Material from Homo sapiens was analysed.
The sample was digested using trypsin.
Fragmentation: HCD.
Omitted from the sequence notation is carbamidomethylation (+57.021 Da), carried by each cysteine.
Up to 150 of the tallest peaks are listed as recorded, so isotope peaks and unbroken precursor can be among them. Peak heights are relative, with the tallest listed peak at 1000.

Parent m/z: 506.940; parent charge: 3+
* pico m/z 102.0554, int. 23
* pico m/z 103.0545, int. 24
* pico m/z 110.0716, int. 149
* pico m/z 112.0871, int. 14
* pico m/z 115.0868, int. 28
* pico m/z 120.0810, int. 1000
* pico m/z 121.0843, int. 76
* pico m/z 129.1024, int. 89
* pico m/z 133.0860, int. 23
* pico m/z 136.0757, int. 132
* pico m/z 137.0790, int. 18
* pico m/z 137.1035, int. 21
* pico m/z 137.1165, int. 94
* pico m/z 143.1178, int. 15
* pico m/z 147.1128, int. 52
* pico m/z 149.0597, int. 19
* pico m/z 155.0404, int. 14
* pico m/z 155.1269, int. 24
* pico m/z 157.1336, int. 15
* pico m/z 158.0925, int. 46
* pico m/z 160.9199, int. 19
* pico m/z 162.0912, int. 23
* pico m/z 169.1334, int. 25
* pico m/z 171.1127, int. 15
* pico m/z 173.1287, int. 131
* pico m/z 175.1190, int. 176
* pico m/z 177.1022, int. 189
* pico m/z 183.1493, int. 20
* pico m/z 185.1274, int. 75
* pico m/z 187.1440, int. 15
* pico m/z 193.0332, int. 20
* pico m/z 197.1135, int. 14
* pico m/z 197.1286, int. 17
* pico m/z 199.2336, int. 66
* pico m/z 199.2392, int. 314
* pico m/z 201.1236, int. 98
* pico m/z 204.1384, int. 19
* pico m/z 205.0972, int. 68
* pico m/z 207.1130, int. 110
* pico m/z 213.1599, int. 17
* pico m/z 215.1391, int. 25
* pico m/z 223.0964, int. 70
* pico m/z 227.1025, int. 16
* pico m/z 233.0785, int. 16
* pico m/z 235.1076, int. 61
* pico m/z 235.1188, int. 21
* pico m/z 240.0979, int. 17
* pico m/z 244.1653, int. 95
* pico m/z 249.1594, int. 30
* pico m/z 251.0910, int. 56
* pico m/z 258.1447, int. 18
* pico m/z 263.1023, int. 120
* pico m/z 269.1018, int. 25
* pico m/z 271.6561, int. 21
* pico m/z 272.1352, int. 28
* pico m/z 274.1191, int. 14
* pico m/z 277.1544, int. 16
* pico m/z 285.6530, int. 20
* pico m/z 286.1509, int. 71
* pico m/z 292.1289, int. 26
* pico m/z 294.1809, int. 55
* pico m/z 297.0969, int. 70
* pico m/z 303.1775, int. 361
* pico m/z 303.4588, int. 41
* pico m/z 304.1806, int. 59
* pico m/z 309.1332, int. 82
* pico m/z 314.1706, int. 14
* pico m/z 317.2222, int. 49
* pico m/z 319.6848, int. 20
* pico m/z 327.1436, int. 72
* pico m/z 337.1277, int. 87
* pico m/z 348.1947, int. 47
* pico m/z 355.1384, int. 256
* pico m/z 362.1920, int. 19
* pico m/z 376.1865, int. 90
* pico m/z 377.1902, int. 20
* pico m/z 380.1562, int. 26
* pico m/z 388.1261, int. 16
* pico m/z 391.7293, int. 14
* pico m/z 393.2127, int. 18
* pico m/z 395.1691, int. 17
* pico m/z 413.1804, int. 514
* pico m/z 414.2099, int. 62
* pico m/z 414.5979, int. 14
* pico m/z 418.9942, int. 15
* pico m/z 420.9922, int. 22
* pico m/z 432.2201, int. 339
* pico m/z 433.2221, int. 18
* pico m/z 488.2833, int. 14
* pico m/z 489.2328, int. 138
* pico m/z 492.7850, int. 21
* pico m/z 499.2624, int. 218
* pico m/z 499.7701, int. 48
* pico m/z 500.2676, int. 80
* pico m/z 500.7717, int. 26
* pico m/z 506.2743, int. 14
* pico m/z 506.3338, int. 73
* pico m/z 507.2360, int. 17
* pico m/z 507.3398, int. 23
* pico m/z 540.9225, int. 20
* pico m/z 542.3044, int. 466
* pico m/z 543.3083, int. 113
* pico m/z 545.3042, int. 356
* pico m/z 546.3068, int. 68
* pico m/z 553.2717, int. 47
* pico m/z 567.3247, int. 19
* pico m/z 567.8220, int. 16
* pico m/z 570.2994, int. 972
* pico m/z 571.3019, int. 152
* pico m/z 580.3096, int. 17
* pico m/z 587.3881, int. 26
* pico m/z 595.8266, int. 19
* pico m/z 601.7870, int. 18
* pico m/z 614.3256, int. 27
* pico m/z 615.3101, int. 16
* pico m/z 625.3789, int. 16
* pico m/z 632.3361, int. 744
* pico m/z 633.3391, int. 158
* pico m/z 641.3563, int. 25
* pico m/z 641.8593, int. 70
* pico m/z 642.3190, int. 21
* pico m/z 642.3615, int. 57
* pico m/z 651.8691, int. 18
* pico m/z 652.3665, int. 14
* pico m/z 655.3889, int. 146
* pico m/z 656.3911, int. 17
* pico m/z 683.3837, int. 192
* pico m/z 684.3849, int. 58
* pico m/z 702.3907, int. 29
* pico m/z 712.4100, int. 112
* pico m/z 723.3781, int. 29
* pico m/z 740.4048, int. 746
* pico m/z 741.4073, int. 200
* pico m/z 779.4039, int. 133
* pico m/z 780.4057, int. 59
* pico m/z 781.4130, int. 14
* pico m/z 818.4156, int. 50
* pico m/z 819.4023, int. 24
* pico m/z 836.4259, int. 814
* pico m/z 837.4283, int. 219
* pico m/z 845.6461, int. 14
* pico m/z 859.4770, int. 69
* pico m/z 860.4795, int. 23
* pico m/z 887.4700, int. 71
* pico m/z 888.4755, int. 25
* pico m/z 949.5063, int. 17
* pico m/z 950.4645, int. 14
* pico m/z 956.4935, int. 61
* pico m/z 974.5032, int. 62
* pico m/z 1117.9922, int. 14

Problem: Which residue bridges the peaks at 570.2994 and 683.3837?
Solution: Observed 113.0843, residue mass 113.0841, matched to leucine or isoleucine (L/I).

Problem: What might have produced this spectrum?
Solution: DRLNALGFSLEQR
Posterior probability: 0.99

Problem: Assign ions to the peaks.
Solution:
y_1 175.1190
y_2 303.1775
y_3 432.2201
y_4 545.3042
y_5 632.3361
y_6 779.4039
y_7 836.4259
y_8 949.5063
y_12^2 702.3907
b_2 272.1352
b_4 499.2624
b_5 570.2994
b_5^2 285.6530
b_6 683.3837
b_7 740.4048
b_8 887.4700
b_9 974.5032
y_1-NH3 158.0925
y_2-NH3 286.1509
y_3-H2O 414.2099
y_5-H2O 614.3256
y_5-NH3 615.3101
y_7-H2O 818.4156
y_7-NH3 819.4023
b_5-NH3 553.2717
b_7-NH3 723.3781
b_7-NH3^2 362.1920
b_9-H2O 956.4935
a_5 542.3044
a_6 655.3889
a_7 712.4100
a_8 859.4770
LG-CO internal 143.1178
AL-CO internal 157.1336
LG internal 171.1127
SL-CO internal 173.1287
GF-CO internal 177.1022
AL internal 185.1274
SL internal 201.1236
GF internal 205.0972
FS-CO internal 207.1130
FS internal 235.1076
GFS-H2O internal 274.1191
GFS internal 292.1289
FSL internal 348.1947
imm. E 102.0554
imm. R-NH3 112.0871
imm. F 120.0810
imm. F 13C 121.0843
y_2 13C 304.1806
y_3 13C 433.2221
b_4 13C 500.2676
a_5 13C 543.3083
y_4 13C 546.3068
b_5 13C 571.3019
y_5 13C 633.3391
a_6 13C 656.3911
b_6 13C 684.3849
b_7 13C 741.4073
y_6 13C 780.4057
y_6 13C2 781.4130
y_7 13C 837.4283
a_8 13C 860.4795
b_8 13C 888.4755

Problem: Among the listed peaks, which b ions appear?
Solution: b2, b4, b5, b6, b7, b8 and b9.

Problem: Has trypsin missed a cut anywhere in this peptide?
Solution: 1, namely after R2.

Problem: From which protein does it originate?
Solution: Cytospin-A (SPECC1L, Q69YQ0), residues 269 to 281.

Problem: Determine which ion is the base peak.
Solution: That peak, m/z 120.0810, is imm. F: the immonium ion of phenylalanine.